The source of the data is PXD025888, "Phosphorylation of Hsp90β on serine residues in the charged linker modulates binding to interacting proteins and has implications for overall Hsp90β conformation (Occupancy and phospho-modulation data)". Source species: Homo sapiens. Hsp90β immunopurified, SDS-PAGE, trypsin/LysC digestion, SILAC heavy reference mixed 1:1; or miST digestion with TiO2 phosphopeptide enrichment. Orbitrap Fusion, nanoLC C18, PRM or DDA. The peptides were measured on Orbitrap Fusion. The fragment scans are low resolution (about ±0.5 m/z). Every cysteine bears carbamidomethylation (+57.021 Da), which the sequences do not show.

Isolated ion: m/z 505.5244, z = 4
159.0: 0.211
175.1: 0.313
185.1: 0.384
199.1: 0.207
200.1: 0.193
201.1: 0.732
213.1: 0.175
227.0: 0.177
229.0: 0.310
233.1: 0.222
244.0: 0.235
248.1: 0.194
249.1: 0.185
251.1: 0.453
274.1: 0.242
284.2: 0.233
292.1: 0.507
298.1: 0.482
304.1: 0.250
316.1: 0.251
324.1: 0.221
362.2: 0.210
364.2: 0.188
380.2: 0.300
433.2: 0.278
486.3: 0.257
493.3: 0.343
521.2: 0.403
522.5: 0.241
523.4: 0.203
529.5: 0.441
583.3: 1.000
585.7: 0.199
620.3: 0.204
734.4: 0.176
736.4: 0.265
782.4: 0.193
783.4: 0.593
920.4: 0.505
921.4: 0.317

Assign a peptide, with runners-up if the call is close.
#1 K[Label:13C(6)15N(2)]QDIENILHWNVTQHK[Label:13C(6)15N(2)], secure

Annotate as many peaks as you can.
y2 +HK[Label:13C(6)15N(2)] at 292.1, y4 +TQ at 521.2, y5 +V at 620.3, y6 +N at 734.4, y7 +W at 920.4, y8^2 +H at 529.5, b3 +K[Label:13C(6)15N(2)]QD at 380.2, b4 +I at 493.3, b6 +EN at 736.4, y2-18 at 274.1, b2-17 at 248.1, b3-18 at 362.2, y9^2 or y14^3 at 585.7, W immonium at 159.0, y7 13C at 921.4

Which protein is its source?
Cytoplasmic aconitate hydratase (ACO1, P21399), residues 57 to 72.

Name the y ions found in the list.
y2, y4, y5, y6, y7 and y8.